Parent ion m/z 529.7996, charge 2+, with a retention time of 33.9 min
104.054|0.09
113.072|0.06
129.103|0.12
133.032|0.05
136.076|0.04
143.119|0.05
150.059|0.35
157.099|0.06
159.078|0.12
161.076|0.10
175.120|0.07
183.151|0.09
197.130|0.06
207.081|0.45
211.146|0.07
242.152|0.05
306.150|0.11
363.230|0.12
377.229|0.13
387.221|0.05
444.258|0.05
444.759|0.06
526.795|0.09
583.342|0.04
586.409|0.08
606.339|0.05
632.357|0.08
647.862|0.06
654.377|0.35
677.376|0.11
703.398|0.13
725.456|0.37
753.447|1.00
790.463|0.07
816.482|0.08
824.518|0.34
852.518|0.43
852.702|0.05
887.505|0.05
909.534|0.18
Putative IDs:
1) MRVPLGVVGM (99%)
Monoisotopic mass: 1057.5776 Da
Explained intensity: 72%
Cleavages seen: 5 of 9
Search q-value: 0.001
Protein match: Gamma-glutamyl phosphate reductase (proA, A0A1M6FHS5)
Location: 115-124
Annotation: y1 = 150.059; y2 = 207.081; y3 = 306.150; b3 = 387.221; b6 = 654.377; b7 = 753.447; b7(2+) = 377.229; b8 = 852.518; b9 = 909.534; a7 = 725.456; a8 = 824.518; int(GV-CO) = 129.103; int(GV) = 157.099; int(PL-CO) = 183.151; int(VP) = 197.130; int(PL) = 211.146; imm. M = 104.054

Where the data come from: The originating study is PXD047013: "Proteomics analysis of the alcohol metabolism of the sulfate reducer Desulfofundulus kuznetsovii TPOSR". The sample was sourced from Desulfofundulus sp. TPOSR. Conditions of this sample: strain: TPOSR (DSM 110707); genome: GCF_011393055.1; material: cells; treatment: lactate (20 mM) as electron donor; time: mid-exponential phase. Digested with trypsin. Instrument used: Orbitrap Exploris 480. Fragmentation used: HCD.